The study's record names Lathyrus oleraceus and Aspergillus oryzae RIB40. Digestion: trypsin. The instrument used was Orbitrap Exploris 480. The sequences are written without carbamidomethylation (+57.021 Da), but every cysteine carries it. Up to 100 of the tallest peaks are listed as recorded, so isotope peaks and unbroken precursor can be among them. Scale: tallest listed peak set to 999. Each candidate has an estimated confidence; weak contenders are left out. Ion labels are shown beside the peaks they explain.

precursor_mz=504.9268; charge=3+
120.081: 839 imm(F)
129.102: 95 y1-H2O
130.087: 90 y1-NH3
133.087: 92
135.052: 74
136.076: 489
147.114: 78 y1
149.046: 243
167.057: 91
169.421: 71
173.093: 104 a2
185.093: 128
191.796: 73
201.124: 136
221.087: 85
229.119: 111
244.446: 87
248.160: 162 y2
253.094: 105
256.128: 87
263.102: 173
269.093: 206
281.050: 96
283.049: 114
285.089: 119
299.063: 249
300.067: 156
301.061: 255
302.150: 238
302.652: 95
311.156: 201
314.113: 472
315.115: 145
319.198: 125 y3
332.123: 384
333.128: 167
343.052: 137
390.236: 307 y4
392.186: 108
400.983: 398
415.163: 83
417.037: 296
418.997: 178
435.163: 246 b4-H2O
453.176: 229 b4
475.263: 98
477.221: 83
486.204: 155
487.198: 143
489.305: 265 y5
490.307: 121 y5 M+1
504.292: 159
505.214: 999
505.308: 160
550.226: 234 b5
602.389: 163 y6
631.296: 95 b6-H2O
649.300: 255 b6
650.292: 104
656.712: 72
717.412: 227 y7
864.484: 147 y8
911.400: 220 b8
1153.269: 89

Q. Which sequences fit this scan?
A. EAHDPVFDIVAATK
Assignment confidence: firm